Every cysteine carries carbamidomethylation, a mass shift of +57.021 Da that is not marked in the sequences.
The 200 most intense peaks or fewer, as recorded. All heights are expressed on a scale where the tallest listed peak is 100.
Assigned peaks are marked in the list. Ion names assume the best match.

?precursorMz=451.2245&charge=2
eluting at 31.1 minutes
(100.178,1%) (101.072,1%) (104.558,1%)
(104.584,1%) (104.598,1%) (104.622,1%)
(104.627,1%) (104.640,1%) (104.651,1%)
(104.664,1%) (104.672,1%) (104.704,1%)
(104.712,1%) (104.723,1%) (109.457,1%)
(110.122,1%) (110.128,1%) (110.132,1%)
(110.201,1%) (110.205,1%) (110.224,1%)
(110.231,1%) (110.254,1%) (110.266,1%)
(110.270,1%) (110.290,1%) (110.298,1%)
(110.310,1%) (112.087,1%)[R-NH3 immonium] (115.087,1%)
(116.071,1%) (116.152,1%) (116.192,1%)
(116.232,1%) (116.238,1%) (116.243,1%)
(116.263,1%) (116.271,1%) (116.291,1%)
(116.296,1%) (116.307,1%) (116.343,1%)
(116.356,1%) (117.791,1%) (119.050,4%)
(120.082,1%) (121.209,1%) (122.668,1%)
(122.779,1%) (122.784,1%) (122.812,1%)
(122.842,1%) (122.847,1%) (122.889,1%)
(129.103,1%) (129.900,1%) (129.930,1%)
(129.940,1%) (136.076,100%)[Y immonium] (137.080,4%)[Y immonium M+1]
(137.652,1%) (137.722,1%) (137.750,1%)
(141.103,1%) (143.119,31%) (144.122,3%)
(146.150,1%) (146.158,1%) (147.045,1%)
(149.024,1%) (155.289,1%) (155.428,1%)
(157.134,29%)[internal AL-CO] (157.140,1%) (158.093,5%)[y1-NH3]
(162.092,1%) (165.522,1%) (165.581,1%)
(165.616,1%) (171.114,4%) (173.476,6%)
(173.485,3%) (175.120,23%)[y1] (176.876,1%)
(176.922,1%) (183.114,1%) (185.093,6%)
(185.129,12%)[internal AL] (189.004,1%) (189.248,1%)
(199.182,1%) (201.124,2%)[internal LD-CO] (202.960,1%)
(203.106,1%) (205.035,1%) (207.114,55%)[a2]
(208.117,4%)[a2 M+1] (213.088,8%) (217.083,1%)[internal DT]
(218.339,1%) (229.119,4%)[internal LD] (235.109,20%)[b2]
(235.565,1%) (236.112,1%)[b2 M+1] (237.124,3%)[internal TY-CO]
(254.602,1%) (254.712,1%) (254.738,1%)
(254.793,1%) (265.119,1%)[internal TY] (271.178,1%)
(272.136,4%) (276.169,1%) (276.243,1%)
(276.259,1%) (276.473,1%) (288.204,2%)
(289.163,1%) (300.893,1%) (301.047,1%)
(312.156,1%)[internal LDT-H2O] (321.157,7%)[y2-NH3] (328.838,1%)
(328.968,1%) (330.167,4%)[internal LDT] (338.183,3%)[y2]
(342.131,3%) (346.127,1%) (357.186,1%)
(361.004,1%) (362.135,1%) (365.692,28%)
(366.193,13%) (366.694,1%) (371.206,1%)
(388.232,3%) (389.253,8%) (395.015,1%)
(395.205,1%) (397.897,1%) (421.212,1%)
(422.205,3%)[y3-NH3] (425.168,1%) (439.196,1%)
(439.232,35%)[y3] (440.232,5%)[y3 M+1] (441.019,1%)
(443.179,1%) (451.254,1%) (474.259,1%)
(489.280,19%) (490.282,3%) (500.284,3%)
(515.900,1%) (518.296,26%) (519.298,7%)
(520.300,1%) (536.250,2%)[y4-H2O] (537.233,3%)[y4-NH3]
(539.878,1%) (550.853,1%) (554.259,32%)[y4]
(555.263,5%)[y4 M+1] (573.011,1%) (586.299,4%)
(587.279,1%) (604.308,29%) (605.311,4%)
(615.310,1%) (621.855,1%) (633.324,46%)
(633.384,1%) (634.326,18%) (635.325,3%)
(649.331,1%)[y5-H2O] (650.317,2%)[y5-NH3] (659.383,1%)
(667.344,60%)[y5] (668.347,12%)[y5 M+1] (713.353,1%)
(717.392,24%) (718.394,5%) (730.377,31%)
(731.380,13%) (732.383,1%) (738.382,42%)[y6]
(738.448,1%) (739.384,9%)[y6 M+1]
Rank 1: YALDTYR
Posterior probability: 99%
Mods: none | Chemical formula: C41H60N10O13 | Precursor error: +0.3 ppm | Share of listed intensity explained: 52% | Backbone bonds with an ion: 6 of 6 | Taxon: Nitratidesulfovibrio vulgaris | Measured neutral mass: 900.434 Da
Probable second peptide in the scan: GLPDETLR [z=2] - 171.114 is b2 | 288.204 is y2 | 389.253 is y3 | 518.296 is y4 | 633.324 is y5 | 730.377 is y6

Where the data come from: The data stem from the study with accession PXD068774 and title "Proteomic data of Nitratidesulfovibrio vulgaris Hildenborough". The sample was taken from Nitratidesulfovibrio vulgaris str. Hildenborough. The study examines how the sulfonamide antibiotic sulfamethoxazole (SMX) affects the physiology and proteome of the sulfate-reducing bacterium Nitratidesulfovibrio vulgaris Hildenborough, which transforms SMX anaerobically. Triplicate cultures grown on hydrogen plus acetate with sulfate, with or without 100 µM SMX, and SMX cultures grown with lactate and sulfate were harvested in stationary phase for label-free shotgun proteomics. Recorded for this sample: strain: Hildenborough DSM 644; material: whole cell pellet; treatment: no sulfamethoxazole; dose: 0 µM; medium: hydrogen, acetate, sulfate; time: day 31, late stationary phase; extract: tryptic digest of crude extract. Protease for the digest: trypsin. Acquisition details: instrument Orbitrap Fusion, fragmentation HCD.